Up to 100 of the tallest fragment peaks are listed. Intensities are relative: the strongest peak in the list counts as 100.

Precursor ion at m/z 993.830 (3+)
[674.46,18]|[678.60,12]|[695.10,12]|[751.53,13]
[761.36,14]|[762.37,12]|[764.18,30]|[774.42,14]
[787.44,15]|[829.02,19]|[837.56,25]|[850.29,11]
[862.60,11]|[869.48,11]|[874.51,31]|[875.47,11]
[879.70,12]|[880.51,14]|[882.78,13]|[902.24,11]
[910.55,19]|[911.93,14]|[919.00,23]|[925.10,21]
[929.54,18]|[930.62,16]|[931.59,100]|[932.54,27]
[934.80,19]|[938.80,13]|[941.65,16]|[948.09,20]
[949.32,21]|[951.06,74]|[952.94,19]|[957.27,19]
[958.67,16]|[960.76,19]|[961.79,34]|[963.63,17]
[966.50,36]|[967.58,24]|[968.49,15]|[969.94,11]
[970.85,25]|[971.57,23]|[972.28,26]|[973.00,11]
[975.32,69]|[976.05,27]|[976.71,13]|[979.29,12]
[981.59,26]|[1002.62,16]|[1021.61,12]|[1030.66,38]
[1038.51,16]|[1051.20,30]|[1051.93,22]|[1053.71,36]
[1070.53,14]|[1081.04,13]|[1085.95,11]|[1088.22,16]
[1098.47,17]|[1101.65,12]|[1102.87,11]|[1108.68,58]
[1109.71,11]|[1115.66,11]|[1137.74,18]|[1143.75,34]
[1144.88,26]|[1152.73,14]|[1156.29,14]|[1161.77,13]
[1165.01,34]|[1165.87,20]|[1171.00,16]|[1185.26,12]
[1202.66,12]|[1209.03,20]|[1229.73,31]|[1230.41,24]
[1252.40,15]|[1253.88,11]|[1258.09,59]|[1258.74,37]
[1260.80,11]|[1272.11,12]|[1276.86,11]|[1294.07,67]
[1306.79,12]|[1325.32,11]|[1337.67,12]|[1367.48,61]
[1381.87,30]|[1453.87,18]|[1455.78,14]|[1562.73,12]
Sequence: M[+15.9949]VFAGELDSLPEQAFYLVGSIDEVIAK, carrying a sodium ion in place of a proton (+21.982 Da) at an undetermined site
Posterior probability: 0.90
Lower-ranked matches: none found
Matched peaks: y6 at 674.46, y7 at 787.44, y8 at 874.51, y9 at 931.59, y10 at 1030.66, y11 at 1143.75, y12 at 1306.79, y13 at 1453.87, y17 2+ at 951.06, y19 2+ at 1051.20, y20 2+ at 1108.68, y21 2+ at 1165.01, y22 2+ at 1229.73, y23 2+ at 1258.09, y24 2+ at 1294.07, y25 2+ at 1367.48, b9 at 966.50, b13 at 1455.78, b14 2+ at 764.18, b15 2+ at 837.56, b16 2+ at 919.00, b17 2+ at 975.32, b19 2+ at 1053.71, b24 2+ at 1325.32, b25 2+ at 1381.87, y8 isotope at 875.47, y9 isotope at 932.54, b9 isotope at 967.58, y11 isotope at 1144.88

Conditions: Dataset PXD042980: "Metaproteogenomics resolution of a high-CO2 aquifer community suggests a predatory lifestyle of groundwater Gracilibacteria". Filter protein extraction (SDS, sonication, TCA precipitation), SDS-PAGE with ten gel slices per lane, in-gel trypsin digestion; C18 nanoLC (82 min gradient) on LTQ Orbitrap Elite, CID top 20 DDA. Protease: trypsin. Instrument and fragmentation method: LTQ Orbitrap Elite, CID. Low-resolution MS/MS; allow 0.5 m/z on fragment masses.